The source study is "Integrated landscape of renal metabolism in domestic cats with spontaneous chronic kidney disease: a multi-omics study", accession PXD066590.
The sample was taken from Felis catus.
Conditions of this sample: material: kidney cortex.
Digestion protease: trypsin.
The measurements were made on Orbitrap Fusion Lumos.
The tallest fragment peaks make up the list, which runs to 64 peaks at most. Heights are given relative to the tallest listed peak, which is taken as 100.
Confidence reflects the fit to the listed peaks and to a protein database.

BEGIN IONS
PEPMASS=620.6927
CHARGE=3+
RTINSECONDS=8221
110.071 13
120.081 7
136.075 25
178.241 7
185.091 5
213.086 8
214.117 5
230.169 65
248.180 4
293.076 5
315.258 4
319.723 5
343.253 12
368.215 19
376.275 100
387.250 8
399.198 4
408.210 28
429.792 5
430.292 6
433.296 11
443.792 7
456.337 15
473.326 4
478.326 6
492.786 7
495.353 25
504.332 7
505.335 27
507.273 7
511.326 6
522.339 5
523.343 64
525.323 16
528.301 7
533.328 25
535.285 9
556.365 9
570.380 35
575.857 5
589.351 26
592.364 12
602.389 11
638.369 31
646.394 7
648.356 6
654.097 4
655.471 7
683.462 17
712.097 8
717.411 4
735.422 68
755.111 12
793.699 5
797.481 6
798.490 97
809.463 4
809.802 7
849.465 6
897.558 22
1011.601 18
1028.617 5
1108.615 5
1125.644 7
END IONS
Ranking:
- [+229.1629]-LINLDVNNPDFK[+229.1629]: 99%
Modified residues: a TMT 6/10/11-plex tag on the N-terminus and a TMT 6/10/11-plex tag on K12
Calculated monoisotopic mass: 1859.0558 Da
Intensity explained: 63%
Bonds covered: 11 of 11
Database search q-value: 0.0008
From protein: RNA transcription, translation and transport factor protein (RTRAF, A0ABI7WF55)
Neutral mass: 1859.056 Da
Peptide ends: one end was not made by the enzyme
Residues the ladder does not order: none
Annotation: 376.275 (y1), 798.490 (b5), 735.422 (y4), 230.169 (tag ion), 523.343 (y2), 570.380 (b3), 638.369 (y3), 505.335 (y2-H2O), 897.558 (b6), 368.215 (y4²⁺), 1011.601 (b7), 683.462 (b4), 456.337 (b2), 343.253 (b1), 213.086 (internal-PD), 120.081 (imm(F)), 655.471 (a4), 1125.644 (b8), 849.465 (y5), 185.091 (internal-PD-CO), 1108.615 (b8-NH3), 214.117 (internal-VN), 315.258 (a1), 717.411 (y4-H2O)